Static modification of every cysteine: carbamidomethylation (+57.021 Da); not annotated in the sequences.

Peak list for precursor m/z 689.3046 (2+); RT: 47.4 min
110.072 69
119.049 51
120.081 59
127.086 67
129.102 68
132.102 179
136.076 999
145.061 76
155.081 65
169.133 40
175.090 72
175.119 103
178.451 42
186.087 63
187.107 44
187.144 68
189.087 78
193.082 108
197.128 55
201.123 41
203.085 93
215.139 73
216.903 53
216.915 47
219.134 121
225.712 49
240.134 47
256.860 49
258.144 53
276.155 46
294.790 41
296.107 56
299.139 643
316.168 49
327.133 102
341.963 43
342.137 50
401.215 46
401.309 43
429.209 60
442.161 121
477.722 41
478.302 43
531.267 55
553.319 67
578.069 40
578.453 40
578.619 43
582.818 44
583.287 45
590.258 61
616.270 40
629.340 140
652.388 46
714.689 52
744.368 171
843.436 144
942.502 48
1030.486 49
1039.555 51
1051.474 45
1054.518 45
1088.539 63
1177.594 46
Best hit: YYDAK[GG]M[Oxidation]AEGSI
How sure: near certain
Modified residues: a diglycine remnant of ubiquitin on K5 and oxidation on M6
Monoisotopic mass: 1376.5918 Da
Share of listed intensity explained: 45%
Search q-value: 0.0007
Protein match: UDP-glucuronate decarboxylase (A0A0F7SHV6)
Order not fixed by the main ion series: A4-E8
Marked peaks:
110.072 69 unassigned
119.049 51 unassigned
120.081 59 unassigned
127.086 67 unassigned
129.102 68 unassigned
132.102 179 y(1)
136.076 999 Y immonium
145.061 76 internal GS
155.081 65 unassigned
169.133 40 unassigned
175.090 72 unassigned
175.119 103 unassigned
178.451 42 unassigned
186.087 63 unassigned
187.107 44 unassigned
187.144 68 unassigned
189.087 78 unassigned
193.082 108 unassigned
197.128 55 unassigned
201.123 41 y(2)-H2O
203.085 93 unassigned
215.139 73 unassigned
216.903 53 unassigned
216.915 47 unassigned
219.134 121 y(2)
225.712 49 unassigned
240.134 47 unassigned
256.860 49 unassigned
258.144 53 y(3)-H2O
276.155 46 y(3)
294.790 41 unassigned
296.107 56 unassigned
299.139 643 a(2)
316.168 49 unassigned
327.133 102 b(2)
341.963 43 unassigned
342.137 50 unassigned
401.215 46 unassigned
401.309 43 unassigned
429.209 60 internal DAK[GG]
442.161 121 b(3)
477.722 41 unassigned
478.302 43 unassigned
531.267 55 unassigned
553.319 67 unassigned
578.069 40 unassigned
578.453 40 unassigned
578.619 43 unassigned
582.818 44 unassigned
583.287 45 unassigned
590.258 61 internal K[GG]M[Oxidation]AE
616.270 40 unassigned
629.340 140 unassigned
652.388 46 unassigned
714.689 52 unassigned
744.368 171 unassigned
843.436 144 unassigned
942.502 48 unassigned
1030.486 49 unassigned
1039.555 51 unassigned
1051.474 45 y(9)
1054.518 45 unassigned
1088.539 63 unassigned
1177.594 46 unassigned

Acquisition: Source species: Phaffia rhodozyma. Sample conditions: strain: CBS 6938; genotype: wild type; material: cells; time: 12 h culture; extract: K-ε-GG ubiquitin remnant peptide enrichment. The protease here was trypsin. Fragmentation was carried out by HCD, with Q Exactive HF-X as the instrument.